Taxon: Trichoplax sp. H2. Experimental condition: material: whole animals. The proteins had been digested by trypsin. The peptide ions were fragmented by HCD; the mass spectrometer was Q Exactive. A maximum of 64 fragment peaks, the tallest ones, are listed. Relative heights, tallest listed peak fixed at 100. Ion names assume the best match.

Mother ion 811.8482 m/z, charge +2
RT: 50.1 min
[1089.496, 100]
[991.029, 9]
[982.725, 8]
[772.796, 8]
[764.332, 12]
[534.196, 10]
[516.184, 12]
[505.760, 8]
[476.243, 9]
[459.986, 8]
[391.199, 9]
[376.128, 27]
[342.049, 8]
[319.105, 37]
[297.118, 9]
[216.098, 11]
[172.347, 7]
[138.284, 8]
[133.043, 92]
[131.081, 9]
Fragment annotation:
- 1089.496: y9
- 133.043: imm(C(cam))
- 319.105: b3
- 376.128: int C(+57.02)SQ
- 516.184: b5-H2O
- 764.332: y6
- 216.098: int SQ
- 534.196: b5
- 131.081: a2
- 476.243: y4
Best hit: SAC(+57.02)SQPDIC(+57.02)QNQSK, high
PTMs: carbamidomethylation on C3 and carbamidomethylation on C9 | Chemical formula: C62H103N21O26S2 | Theoretical neutral mass: 1621.6825 Da | Precursor error: -0.4 ppm | Share of listed intensity explained: 80% | Backbone bonds with an ion: 4 of 13 | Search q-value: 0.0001 | Observed mass: 1621.682 Da | Order not shown by the fragments: S1-C3, S4-Q5, P6-I8, C9-Q10, N11-K14